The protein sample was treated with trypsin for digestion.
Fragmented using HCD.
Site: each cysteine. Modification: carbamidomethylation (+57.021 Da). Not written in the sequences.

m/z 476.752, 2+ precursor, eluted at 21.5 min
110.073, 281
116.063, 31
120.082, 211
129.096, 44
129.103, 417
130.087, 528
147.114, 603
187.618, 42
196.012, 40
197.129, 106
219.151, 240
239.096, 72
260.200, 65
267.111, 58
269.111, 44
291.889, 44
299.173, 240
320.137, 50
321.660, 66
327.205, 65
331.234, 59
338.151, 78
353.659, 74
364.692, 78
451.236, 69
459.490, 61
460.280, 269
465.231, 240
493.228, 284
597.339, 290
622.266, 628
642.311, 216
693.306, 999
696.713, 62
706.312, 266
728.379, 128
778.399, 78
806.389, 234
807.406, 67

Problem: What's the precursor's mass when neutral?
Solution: 951.489 Da, calculated as (m/z − 1.00728) × 2.

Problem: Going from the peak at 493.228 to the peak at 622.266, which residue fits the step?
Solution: The gap equals 129.038 and corresponds to glutamate (E), which has a residue mass of 129.043.

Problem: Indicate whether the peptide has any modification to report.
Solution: Yes, this peptide carries cyclisation to pyroglutamate on the N-terminus.

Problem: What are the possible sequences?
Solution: (-17.03)-QLMHEALK (prob. 99%)

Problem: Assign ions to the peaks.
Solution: 110.073 imm(H); 129.103 y1-H2O; 130.087 y1-NH3; 147.114 y1; 197.129 a2; 260.200 y2; 267.111 int HE; 299.173 y5++; 331.234 y3; 338.151 b3-H2O; 364.692 y6++; 460.280 y4; 465.231 a4; 493.228 b4; 597.339 y5; 622.266 b5; 693.306 b6; 728.379 y6; 778.399 a7; 806.389 b7